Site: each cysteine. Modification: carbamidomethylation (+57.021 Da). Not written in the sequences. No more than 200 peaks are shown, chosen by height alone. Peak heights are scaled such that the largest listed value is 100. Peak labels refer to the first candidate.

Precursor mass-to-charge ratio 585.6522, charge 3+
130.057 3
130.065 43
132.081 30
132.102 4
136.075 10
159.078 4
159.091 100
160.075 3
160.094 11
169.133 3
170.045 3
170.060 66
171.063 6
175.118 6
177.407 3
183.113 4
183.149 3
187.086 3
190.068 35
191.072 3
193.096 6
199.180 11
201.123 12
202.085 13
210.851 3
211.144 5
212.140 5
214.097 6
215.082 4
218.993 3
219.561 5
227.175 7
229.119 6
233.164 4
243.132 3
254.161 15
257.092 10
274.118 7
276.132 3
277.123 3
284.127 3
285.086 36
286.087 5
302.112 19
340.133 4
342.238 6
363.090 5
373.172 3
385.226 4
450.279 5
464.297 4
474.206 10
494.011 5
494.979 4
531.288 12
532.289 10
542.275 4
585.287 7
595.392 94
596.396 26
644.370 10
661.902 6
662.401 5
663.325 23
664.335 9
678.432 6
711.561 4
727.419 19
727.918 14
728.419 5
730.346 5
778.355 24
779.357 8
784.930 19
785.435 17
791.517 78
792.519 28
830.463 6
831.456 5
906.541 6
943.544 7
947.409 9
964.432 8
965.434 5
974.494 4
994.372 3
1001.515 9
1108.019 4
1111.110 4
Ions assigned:
132.102	y1
342.238	y3
595.392	y5
791.517	y7
906.541	y8
661.902	y11(2+)
727.419	y12(2+)
784.930	y13(2+)
302.112	b2
964.432	b7
227.175	y2-H2O
947.409	b7-NH3
474.206	b7-NH3(2+)
274.118	a2
183.149	int. PL-CO
211.144	int. PL
254.161	int. PR
450.279	int. PVPR
464.297	int. PRPL
532.289	int. FLRD
159.091	imm(W)
160.094	imm(W) iso1
596.396	y5 iso1
662.401	y11(2+) iso1
727.918	y12(2+) iso1
728.419	y12(2+) iso2
785.435	y13(2+) iso1
792.519	y7 iso1
965.434	b7 iso1
Likeliest peptide: WDMFLRDPVPRPLL
Probability correct: 0.99
Theoretical neutral mass: 1753.9338 Da | Explained intensity: 50% | Cleavages seen: 8 of 13 | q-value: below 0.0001 | Protein match: Progranulin (Grn, P28798) | Residues: 576-589 | Protein's organism: Mus musculus | Residues whose order the peaks leave open: F4-R6, P8-V9, P10-R11, P12-L13

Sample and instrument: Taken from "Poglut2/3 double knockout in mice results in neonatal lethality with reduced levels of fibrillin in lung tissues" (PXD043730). The material is from Mus musculus. Proteins were cut into peptides with trypsin. MS/MS on Q Exactive, fragmentation by HCD.